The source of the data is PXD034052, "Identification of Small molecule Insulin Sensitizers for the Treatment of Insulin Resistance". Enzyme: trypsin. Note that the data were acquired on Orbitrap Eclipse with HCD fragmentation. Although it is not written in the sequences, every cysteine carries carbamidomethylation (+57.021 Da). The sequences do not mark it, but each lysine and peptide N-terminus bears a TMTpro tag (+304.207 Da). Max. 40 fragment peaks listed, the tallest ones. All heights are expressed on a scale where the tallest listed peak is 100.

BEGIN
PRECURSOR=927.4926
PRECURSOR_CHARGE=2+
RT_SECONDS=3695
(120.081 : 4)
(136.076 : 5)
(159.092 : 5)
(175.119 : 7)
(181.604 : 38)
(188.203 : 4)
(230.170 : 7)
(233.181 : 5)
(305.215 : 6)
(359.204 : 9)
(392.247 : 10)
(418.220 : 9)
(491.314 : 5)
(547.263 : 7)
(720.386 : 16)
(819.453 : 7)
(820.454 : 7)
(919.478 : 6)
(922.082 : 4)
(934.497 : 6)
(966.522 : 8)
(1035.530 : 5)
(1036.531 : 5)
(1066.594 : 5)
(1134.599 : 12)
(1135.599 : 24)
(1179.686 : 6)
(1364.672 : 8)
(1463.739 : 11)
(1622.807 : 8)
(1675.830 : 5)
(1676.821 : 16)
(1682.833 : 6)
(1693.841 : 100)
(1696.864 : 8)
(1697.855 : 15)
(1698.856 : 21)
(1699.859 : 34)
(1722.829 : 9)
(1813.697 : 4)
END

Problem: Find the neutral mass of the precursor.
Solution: Result 1852.971 Da; calc: (m/z − 1.00728) × 2.

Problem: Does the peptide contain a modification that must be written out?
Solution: Modifications to report: none.

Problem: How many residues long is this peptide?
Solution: The peptide has 13 residues.

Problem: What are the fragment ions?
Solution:
y1 +R: 175.119
y3 +WG: 418.220
y4 +E: 547.263
y8: 1035.530
y9 +V: 1134.599
b1 +S: 392.247
b2 +V: 491.314
b4 +ND: 720.386
b5 +V: 819.453
b6 +F: 966.522
immonium F: 120.081
immonium W: 159.092
cleaved tag: 305.215
y8 iso1: 1036.531

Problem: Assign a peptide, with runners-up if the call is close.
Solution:
  SVNDVFVIEEWGR: 99%

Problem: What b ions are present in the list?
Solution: b1, b2, b4, b5 and b6.